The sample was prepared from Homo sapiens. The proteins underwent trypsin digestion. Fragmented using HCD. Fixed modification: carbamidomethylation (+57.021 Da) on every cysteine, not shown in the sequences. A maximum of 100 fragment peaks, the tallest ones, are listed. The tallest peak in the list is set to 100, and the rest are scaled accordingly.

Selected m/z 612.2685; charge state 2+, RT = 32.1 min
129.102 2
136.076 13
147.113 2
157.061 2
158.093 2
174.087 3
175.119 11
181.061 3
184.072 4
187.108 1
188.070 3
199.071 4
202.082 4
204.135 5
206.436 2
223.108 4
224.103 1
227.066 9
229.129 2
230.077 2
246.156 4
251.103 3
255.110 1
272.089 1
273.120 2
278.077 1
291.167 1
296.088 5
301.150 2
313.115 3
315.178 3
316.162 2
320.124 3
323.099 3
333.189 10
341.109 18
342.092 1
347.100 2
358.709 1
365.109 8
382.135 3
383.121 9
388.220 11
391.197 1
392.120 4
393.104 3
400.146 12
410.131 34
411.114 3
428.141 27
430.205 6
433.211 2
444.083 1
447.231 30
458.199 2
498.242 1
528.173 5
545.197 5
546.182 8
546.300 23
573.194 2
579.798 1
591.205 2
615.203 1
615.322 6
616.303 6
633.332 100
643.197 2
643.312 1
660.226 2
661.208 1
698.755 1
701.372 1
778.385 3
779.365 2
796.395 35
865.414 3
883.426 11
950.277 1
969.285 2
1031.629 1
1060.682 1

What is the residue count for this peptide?
The peptide has 11 residues.

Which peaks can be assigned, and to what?
175.119 = y(1) +R, 246.156 = y(2) +A, 333.189 = y(3) +S, 447.231 = y(4) +N, 546.300 = y(5) +V, 633.332 = y(6) +S, 796.395 = y(7) +Y, 883.426 = y(8) +S, 227.066 = b(2) +(-17.03)-QD, 341.109 = b(3) +N, 428.141 = b(4) +S, 591.205 = b(5) +Y, 158.093 = y(1)-NH3, 229.129 = y(2)-NH3, 315.178 = y(3)-H2O, 316.162 = y(3)-NH3, 430.205 = y(4)-NH3, 615.322 = y(6)-H2O, 616.303 = y(6)-NH3, 778.385 = y(7)-H2O, 779.365 = y(7)-NH3, 865.414 = y(8)-H2O, 433.211 = y(8)-H2O(2+), 323.099 = b(3)-H2O, 410.131 = b(4)-H2O, 411.114 = b(4)-NH3, 573.194 = b(5)-H2O, 660.226 = b(6)-H2O, 661.208 = b(6)-NH3, 199.071 = a(2), 313.115 = a(3), 400.146 = a(4), 174.087 = internal-NS-CO, 184.072 = internal-NS-H2O, 187.108 = internal-SV, 202.082 = internal-NS, 223.108 = internal-SY-CO, 230.077 = internal-DN, 251.103 = internal-SY, 255.110 = internal-NSA-H2O, 273.120 = internal-NSA, 301.150 = internal-SVN, 136.076 = immonium Y

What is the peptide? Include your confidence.
(-17.03)-QDNSYSVNSAR (99%)